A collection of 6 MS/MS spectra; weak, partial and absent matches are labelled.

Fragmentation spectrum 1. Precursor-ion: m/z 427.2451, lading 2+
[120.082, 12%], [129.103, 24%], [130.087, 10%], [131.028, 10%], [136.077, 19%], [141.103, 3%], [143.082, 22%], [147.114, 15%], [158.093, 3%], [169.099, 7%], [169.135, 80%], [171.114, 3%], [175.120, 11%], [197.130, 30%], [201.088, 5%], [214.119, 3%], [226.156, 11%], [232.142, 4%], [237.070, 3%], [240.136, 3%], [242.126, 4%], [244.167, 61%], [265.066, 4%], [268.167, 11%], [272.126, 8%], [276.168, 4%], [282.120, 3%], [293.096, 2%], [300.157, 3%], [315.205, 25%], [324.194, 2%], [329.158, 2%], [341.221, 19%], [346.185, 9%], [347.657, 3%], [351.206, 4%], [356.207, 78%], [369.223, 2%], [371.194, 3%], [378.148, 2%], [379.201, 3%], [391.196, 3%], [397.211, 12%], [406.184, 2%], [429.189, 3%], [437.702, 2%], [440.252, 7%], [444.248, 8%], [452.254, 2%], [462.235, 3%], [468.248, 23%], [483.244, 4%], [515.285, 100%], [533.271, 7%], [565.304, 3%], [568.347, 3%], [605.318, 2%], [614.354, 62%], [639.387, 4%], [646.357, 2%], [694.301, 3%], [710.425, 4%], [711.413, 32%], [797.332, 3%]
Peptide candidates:
#1 AAPVAEAPK (0.90)
Mods: none
Fragment ions: [(515.285, "y5"), (169.135, "int. PV-28"), (356.207, "y7^2"), (614.354, "y6"), (244.167, "y2"), (711.413, "y7"), (197.130, "int. PV"), (315.205, "y3"), (129.103, "y1-18"), (468.248, "int. PVAEA"), (143.082, "b2"), (147.114, "y1"), (397.211, "int. PVAE"), (226.156, "y2-18"), (268.167, "int. APV"), (130.087, "y1-17"), (272.126, "int. AEA"), (444.248, "y4"), (169.099, "int. AP"), (201.088, "int. AE"), (171.114, "int. VA"), (141.103, "int. AP-28"), (300.157, "int. VAE"), (240.136, "b3"), (371.194, "int. VAEA"), (565.304, "int. PVAEAP")]

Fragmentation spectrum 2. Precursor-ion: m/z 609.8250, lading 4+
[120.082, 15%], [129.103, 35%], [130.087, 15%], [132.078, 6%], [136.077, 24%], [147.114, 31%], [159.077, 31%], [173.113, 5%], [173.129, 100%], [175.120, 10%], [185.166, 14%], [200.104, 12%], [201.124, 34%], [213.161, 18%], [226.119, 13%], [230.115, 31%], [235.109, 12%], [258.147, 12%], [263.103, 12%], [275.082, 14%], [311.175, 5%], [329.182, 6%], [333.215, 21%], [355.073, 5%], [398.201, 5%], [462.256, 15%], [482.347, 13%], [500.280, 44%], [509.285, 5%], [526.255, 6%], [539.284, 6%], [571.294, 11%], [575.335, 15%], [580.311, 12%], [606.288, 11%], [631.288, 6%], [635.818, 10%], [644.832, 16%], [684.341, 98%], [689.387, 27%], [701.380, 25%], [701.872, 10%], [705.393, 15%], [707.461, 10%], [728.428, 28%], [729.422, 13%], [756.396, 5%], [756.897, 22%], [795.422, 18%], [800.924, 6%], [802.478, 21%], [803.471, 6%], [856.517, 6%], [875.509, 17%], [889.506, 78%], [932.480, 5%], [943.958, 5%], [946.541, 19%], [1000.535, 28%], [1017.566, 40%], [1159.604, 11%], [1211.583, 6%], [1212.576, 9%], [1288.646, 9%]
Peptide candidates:
#1 LVLPQYQNIPESEIQESHRR (0.90)
Mods: none
Fragment ions: [(684.341, "y11^2"), (136.077, "immonium Y"), (213.161, "b2"), (185.166, "a2"), (571.294, "y9^2"), (175.120, "y1"), (635.818, "y10^2"), (398.201, "y6-17^2")]

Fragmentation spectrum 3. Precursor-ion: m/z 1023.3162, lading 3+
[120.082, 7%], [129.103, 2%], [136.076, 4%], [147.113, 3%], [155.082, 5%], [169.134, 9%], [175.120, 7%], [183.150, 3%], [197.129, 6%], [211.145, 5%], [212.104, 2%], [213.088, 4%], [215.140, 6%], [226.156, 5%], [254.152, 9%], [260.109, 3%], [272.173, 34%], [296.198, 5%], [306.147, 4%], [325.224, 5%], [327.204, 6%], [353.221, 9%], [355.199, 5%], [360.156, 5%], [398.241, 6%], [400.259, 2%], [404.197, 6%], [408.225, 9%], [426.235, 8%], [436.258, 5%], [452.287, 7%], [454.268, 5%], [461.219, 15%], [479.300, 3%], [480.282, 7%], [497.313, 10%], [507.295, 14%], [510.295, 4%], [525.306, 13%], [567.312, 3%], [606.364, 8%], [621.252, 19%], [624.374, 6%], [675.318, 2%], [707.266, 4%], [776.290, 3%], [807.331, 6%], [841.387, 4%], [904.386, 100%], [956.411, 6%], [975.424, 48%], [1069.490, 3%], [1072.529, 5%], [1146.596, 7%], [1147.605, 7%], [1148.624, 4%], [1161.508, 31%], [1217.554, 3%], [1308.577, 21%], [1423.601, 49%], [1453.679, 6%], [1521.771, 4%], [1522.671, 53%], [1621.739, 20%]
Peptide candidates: unidentified

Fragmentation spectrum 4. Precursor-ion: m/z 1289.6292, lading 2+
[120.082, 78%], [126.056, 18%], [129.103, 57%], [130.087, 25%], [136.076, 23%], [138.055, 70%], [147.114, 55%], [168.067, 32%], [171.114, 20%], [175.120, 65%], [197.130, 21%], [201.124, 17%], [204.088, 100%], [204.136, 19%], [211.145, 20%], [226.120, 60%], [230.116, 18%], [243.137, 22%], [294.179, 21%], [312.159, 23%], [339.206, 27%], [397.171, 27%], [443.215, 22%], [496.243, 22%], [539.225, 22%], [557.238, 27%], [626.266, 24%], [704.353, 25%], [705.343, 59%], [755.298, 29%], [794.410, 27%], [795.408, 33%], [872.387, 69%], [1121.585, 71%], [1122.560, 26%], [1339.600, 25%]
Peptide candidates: unknown

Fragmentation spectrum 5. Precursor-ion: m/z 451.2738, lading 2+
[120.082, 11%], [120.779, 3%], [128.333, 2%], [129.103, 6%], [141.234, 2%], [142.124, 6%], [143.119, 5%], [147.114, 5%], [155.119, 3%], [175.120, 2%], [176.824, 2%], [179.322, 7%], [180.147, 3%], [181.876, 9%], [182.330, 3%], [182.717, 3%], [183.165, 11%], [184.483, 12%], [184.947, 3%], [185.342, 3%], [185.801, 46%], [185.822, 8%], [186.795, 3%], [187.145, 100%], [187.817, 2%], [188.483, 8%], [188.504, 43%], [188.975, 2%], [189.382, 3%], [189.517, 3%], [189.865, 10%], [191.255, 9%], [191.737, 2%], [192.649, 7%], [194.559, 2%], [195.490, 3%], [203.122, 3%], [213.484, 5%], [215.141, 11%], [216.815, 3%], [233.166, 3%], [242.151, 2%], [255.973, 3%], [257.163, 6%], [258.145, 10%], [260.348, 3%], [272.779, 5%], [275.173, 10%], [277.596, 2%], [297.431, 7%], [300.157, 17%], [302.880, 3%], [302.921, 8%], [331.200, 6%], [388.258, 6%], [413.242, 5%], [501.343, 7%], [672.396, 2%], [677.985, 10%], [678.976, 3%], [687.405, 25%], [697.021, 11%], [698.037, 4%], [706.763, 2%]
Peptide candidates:
#1 TIADIIQK (0.75)
Fragment ions: [(187.145, "a2"), (687.405, "y6"), (300.157, "int. IAD"), (215.141, "b2"), (258.145, "y2-17"), (275.173, "y2"), (501.343, "y4"), (129.103, "y1-18"), (257.163, "y2-18"), (388.258, "y3"), (413.242, "int. IADI"), (147.114, "y1")]

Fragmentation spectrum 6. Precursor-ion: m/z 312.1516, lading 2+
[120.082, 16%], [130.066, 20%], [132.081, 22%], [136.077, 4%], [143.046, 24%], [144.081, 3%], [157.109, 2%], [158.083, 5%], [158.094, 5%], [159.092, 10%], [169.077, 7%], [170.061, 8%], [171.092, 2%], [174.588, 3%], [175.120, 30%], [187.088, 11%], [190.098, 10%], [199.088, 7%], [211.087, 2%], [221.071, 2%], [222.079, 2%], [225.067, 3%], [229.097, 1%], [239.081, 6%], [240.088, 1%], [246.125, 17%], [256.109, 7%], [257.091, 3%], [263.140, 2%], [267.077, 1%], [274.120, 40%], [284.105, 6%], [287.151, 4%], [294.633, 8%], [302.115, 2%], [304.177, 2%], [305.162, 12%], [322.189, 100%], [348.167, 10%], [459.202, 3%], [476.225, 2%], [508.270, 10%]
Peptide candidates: not identified

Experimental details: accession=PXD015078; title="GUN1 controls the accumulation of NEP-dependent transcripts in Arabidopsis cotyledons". The sample originates from Arabidopsis thaliana. Enzyme used for proteolysis: trypsin. The data come from Q Exactive.